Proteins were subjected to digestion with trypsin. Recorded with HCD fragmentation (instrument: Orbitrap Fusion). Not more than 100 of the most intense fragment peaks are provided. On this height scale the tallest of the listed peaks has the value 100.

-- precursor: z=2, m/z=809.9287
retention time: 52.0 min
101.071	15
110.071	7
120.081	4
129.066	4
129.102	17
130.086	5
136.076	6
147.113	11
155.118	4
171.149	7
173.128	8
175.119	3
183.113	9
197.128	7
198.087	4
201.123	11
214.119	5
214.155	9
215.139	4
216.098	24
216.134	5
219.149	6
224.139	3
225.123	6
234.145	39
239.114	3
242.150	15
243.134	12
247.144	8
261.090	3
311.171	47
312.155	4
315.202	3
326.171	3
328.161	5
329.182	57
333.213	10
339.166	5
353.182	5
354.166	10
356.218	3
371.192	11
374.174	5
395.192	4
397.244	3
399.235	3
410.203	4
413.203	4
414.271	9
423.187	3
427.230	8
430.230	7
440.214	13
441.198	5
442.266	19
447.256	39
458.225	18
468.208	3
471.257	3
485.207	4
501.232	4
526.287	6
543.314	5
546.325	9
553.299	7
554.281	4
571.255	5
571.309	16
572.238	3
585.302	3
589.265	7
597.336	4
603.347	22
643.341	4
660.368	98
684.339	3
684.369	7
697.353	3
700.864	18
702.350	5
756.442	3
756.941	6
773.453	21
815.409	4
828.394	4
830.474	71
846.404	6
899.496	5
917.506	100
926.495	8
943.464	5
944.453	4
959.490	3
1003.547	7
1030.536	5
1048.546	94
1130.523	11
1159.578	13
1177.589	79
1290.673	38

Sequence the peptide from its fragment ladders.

For precursor m/z 809.9287 and charge 2+: neutral mass 1617.843 Da.

y ladder from the C-terminus, baseline water + proton = 19.018:
y1 147.113: +128.095 = K
y2 234.145: +87.032 = S
y3 333.213: +99.068 = V
y4 447.256: +114.043 = N
y5 546.325: +99.069 = V
y6 603.347: +57.022 = G
y7 660.368: +57.021 = G
y8 773.453: +113.085 = L/I
y9 830.474: +57.021 = G
y10 917.506: +87.032 = S
y11 1048.546: +131.040 = M
y12 1177.589: +129.043 = E
y13 1290.673: +113.084 = L/I
The whole peptide (MH+) lies 328.18 above the last y ion, matching a gap of unknown composition

b series, N-terminal end first, starting from the mass of a proton (1.007):
b2 201.123: +200.116 = maybe L/I + S, or T + V; order not shown
b3 329.182: +128.059 = Q
b4 442.266: +113.084 = L/I
b5 571.309: +129.043 = E
b6 702.350: +131.041 = M
b8 846.404: +144.054 = maybe G + S; order not shown
b9 959.490: +113.086 = L/I

Combined: [gap 200.116]QLEMSGLGGVNVSK. These steps give only the mass of each gap. L is written for L/I.

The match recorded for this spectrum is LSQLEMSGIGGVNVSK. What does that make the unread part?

LS weighs 200.116, for the gap of 200.116.
Peptide mass: 1617.840 Da (calculated).

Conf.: almost certain
Fragment ions: 917.51 y10, 660.37 y7, 1048.55 y11, 1177.59 y12, 830.47 y9, 329.18 b3, 311.17 b3-H2O, 234.15 y2, 447.26 y4, 1290.67 y13, 216.10 internal SQ, 603.35 y6, 773.45 y8, 442.27 b4, 458.23 internal SQLE, 700.86 y14-H2O^2+, 129.10 y1-H2O, 571.31 b5, 101.07 immonium Q, 242.15 internal QL, 1159.58 y12-H2O, 243.13 internal LE, 147.11 y1, 201.12 b2, 371.19 internal QLE, 333.21 y3, 214.16 internal QL-CO, 414.27 a4, 183.11 b2-H2O, 546.33 y5, 173.13 a2, 430.23 y4-NH3, 553.30 b5-H2O, 225.12 internal LE-H2O, 846.40 b8, 216.13 y2-H2O, 899.50 y10-H2O, 702.35 b6, 353.18 internal QLE-H2O, 543.31 a5, 374.17 internal LEM, 1030.54 y11-H2O, 328.16 internal GGVN, 214.12 internal VN, 130.09 y1-NH3, 312.16 b3-NH3, 828.39 b8-H2O, 643.34 y7-NH3, 554.28 b5-NH3, 198.09 internal SQ-H2O, 215.14 internal LE-CO, 684.34 b6-H2O, 261.09 internal EM, 959.49 b9, 315.20 y3-H2O